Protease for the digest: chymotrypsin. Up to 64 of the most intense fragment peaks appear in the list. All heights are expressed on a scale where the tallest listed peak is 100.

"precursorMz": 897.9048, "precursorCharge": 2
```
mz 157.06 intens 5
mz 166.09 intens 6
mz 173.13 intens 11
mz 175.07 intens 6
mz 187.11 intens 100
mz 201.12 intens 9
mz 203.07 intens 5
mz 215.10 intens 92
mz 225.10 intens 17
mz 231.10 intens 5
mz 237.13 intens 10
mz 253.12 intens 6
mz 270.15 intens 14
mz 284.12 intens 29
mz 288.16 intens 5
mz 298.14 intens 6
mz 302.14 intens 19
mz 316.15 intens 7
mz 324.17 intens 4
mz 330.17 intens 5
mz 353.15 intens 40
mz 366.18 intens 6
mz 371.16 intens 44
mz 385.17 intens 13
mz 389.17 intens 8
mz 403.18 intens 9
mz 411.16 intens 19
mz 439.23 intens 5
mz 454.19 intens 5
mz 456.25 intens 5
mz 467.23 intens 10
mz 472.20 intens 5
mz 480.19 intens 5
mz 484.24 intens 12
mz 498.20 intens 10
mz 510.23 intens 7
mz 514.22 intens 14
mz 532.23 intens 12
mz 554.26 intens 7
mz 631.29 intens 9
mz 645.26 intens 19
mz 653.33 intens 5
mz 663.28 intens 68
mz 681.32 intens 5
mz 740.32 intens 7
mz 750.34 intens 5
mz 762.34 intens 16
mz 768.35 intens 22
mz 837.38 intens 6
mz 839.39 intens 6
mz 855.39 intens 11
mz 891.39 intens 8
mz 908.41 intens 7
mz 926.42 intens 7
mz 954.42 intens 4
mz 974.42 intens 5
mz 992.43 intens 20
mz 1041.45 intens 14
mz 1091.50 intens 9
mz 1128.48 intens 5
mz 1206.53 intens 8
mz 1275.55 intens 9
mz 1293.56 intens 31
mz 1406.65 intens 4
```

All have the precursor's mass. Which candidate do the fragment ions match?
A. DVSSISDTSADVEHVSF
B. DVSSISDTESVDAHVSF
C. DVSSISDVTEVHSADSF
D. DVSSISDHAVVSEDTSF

Pick C, DVSSISDVTEVHSADSF. Matched b and y ions: 9 for A, 9 for B, 13 for C and 9 for D.

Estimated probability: 99%
Fragment ions: 157.06 [internal-SS-H2O], 166.09 [y1], 173.13 [internal-SI-CO], 175.07 [internal-SS], 187.11 [a2], 201.12 [internal-SI], 203.07 [internal-SD], 215.10 [b2], 225.10 [internal-HS], 231.10 [internal-TE], 237.13 [internal-VH], 253.12 [y2], 270.15 [internal-SSI-H2O], 284.12 [b3-H2O], 288.16 [internal-SSI], 298.14 [internal-ISD-H2O], 302.14 [b3], 316.15 [internal-ISD], 324.17 [internal-VHS], 330.17 [internal-VTE], 366.18 [internal-EVH], 371.16 [b4-H2O], 389.17 [b4], 403.18 [internal-SISD], 411.16 [internal-HSAD], 467.23 [internal-TEVH], 484.24 [b5-H2O], 645.26 [y6-H2O], 663.28 [y6], 762.34 [y7], 891.39 [y8], 974.42 [y9-H2O], 992.43 [y9], 1091.50 [y10], 1206.53 [y11], 1275.55 [y12-H2O], 1293.56 [y12], 1406.65 [y13]